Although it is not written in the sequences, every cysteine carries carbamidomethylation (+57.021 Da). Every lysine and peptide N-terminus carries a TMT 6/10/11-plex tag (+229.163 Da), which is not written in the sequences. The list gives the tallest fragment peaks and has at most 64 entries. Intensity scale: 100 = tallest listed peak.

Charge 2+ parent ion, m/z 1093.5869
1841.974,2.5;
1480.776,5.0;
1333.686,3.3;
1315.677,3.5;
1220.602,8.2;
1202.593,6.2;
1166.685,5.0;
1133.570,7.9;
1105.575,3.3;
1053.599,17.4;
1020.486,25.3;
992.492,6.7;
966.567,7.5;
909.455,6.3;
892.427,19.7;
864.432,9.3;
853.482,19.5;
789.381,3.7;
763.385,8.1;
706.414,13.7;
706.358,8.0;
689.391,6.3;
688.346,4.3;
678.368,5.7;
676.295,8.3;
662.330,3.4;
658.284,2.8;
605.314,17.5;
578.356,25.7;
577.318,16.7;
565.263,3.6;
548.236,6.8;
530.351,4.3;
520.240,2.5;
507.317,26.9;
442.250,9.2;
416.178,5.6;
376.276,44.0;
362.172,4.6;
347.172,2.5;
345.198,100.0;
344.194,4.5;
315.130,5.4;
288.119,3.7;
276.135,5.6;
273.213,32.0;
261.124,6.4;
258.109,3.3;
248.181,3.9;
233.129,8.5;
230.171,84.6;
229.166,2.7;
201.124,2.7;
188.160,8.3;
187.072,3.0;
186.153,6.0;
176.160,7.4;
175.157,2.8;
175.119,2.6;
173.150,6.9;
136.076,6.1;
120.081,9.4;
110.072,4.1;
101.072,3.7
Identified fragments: 345.198 = b(1); 230.171 = cleaved tag; 376.276 = y(1); 507.317 = y(2); 578.356 = y(3); 1020.486 = b(7); 892.427 = b(6); 853.482 = y(5); 605.314 = b(3); 1053.599 = y(7); 577.318 = a(3); 706.414 = y(4); 120.081 = F immonium; 864.432 = a(6); 442.250 = b(2); 233.129 = PY-CO internal; 676.295 = PYTGEQ internal; 1220.602 = b(9); 763.385 = b(5); 706.358 = b(4); 1133.570 = b(8); 966.567 = y(6); 548.236 = PYTGE internal; 992.492 = a(7); 261.124 = PY internal; 689.391 = y(4)-NH3; 1202.593 = b(9)-H2O; 136.076 = Y immonium; 678.368 = a(4); 416.178 = TGEQ internal; 276.135 = FQ internal; 315.130 = GEQ internal; 1166.685 = y(8); 362.172 = PYT internal; 688.346 = b(4)-H2O; 101.072 = Q immonium; 288.119 = TGE internal; 1315.677 = b(10)-H2O; 1333.686 = b(10); 1105.575 = a(8); 258.109 = EQ internal; 187.072 = GE internal; 201.124 = IS internal; 347.172 = FQA internal; 1841.974 = y(14)
Plausible peptides: {"DPYTGEQISLFQAMK": "99%"}
PTMs: only the fixed ones | Calculated monoisotopic mass: 2185.1495 Da | Precursor error: +4.5 ppm | Intensity explained: 84% | Bond coverage: 14 of 14 | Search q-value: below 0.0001 | Protein: Plectin (Plec, Q9QXS1) | Protein positions: 2923-2937 | Order not fixed by the main ion series: none

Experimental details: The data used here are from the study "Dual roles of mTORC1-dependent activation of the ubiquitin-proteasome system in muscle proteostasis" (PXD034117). This one is from Mus musculus. Digestion of the proteins employed trypsin. Acquisition was done on Q Exactive HF.